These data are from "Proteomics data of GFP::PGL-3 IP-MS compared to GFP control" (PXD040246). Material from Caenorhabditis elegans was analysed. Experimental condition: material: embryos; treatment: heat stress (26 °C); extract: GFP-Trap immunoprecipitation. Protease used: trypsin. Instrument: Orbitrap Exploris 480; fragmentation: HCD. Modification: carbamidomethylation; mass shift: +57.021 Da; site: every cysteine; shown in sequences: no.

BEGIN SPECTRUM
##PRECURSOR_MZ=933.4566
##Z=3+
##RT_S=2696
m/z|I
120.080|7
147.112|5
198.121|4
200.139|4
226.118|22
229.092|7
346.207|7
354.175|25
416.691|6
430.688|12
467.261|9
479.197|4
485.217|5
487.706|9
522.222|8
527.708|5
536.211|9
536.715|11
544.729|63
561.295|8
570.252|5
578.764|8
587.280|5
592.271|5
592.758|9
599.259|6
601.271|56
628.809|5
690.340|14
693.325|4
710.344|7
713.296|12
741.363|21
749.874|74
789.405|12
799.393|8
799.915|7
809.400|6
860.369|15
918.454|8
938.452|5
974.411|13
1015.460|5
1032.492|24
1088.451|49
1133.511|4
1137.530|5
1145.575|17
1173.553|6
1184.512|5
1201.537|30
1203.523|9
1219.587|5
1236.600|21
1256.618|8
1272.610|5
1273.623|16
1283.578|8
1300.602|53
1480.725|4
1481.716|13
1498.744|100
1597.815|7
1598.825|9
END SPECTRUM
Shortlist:
  HSM[Oxidation]LNNFNNIVPQQLNEVENTAQK - 99%
Calculated mass: 2797.3453 Da; Precursor mass error: +0.9 ppm; From protein: Stress-induced protein 1 (sip-1, Q20363); Location: 29-52
Fragment annotation:
147.112 y1
346.207 y3
561.295 y5
690.340 y6
789.405 y7
918.454 y8
1032.492 y9
1145.575 y10
1273.623 y11
1498.744 y13
749.874 y13²⁺
1597.815 y14
485.217 b4
599.259 b5
713.296 b6
860.369 b7
430.688 b7²⁺
974.411 b8
487.706 b8²⁺
1088.451 b9
544.729 b9²⁺
1201.537 b10
601.271 b10²⁺
1300.602 b11
1015.460 y9-NH3
1256.618 y11-NH3
628.809 y11-NH3²⁺
1480.725 y13-H2O
1481.716 y13-NH3
741.363 y13-NH3²⁺
479.197 b8-NH3²⁺
536.211 b9-NH3²⁺
1184.512 b10-NH3
592.271 b10-H2O²⁺
592.758 b10-NH3²⁺
1236.600 b11-CH4SO
1283.578 b11-NH3
1272.610 a11
198.121 int PQ-CO
226.118 int PQ
229.092 int NN
354.175 int PQQ
467.261 int PQQL
710.344 int PQQLNE
120.080 F immonium
536.715 b9-NH3²⁺ 13C
1598.825 y14 13C